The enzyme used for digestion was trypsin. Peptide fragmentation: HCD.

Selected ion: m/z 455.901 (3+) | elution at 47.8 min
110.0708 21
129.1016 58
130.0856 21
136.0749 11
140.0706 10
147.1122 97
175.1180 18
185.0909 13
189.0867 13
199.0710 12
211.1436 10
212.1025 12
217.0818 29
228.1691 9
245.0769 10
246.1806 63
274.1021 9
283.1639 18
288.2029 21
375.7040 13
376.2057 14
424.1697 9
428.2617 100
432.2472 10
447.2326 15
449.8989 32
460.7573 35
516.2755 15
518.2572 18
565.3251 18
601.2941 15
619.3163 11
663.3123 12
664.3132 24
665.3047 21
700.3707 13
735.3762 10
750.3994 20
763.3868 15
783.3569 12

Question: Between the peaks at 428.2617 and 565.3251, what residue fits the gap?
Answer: The gap comes to 137.0634. The residue that fits is histidine (H), residue mass 137.0589.

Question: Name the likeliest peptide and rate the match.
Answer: QTSEGLGQHPVGR [0.99]

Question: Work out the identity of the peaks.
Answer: {"imm. H": 110.0708, "y1": 175.1180, "b2-18": 212.1025, "SEG internal": 274.1021, "y5(2+)": 283.1639, "y7(2+)": 375.7040, "y4": 428.2617, "y8(2+)": 432.2472, "p-18(3+)": 449.8989, "y9(2+)": 460.7573, "y10-18(2+)": 516.2755, "y5": 565.3251, "y12(2+)": 619.3163, "y7": 750.3994, "b8-18": 783.3569}

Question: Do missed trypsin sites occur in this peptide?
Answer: Missed cleavages: none.

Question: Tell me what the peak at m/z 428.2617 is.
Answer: m/z: 428.2617 | Ion: y4 | Description: the last 4 residues (PVGR), charge 1+

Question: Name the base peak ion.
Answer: m/z 428.2617 is identified as y4, representing the last 4 residues (PVGR), charge 1+.

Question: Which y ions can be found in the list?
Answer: y1, y4, y5, y7, y8, y9 and y12.